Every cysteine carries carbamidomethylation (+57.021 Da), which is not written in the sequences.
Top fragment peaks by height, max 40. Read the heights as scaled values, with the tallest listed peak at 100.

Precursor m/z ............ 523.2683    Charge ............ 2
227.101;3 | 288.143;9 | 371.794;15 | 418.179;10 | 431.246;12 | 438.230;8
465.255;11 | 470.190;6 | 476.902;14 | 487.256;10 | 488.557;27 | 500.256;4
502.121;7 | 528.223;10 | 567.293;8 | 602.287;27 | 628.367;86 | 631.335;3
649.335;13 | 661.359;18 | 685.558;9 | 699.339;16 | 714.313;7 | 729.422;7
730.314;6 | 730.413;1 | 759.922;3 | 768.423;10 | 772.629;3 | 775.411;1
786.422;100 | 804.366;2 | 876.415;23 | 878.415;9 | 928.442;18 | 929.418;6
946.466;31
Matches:
- VCGTPVDLGK (0.90)
Molecular formula: C44H76N12O15S | Monoisotopic mass: 1044.5274 Da | Precursor error: -5.1 ppm | Bonds covered: 4 of 9 | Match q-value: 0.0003
Explained peaks: b4 = 418.179 | y6 = 628.367 | y7 = 729.422 | y8-H2O = 768.423 | y8 = 786.422 | y9-H2O = 928.442 | y9 = 946.466

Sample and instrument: The enzyme used for digestion was trypsin. These spectra were measured on timsTOF Pro.